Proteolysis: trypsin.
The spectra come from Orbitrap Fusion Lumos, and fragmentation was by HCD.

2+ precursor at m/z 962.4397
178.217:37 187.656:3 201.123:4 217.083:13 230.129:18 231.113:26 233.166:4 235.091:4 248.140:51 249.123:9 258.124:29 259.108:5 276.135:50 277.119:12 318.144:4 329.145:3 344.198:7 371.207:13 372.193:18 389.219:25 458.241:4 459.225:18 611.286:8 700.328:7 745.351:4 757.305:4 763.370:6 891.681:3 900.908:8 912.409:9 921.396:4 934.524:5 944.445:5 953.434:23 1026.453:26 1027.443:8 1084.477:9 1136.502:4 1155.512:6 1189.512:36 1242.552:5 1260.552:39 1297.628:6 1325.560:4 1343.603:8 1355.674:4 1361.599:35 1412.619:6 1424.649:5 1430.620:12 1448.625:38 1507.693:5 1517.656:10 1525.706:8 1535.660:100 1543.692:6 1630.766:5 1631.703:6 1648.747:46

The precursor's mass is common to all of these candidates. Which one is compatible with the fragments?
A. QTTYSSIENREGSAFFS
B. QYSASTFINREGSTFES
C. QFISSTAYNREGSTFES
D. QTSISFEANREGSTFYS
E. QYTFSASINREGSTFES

The peptide is QFISSTAYNREGSTFES (C).

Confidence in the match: 0.99
Peak annotations: int. IS at 201.123; y2-H2O at 217.083; int. TF-H2O at 231.113; y2 at 235.091; a2 at 248.140; int. TF at 249.123; b2-H2O at 258.124; b2-NH3 at 259.108; b2 at 276.135; int. FE at 277.119; b3-H2O at 371.207; b3-NH3 at 372.193; b3 at 389.219; b4-H2O at 458.241; b4-NH3 at 459.225; b16-H2O^2 at 900.908; y8 at 912.409; parent-H2O^2 at 953.434; y9 at 1026.453; y10 at 1189.512; y11-H2O at 1242.552; y11 at 1260.552; b11 at 1297.628; y12 at 1361.599; b13-NH3 at 1424.649; y13-H2O at 1430.620; y13 at 1448.625; y14-H2O at 1517.656; b14-NH3 at 1525.706; y14 at 1535.660; y15 at 1648.747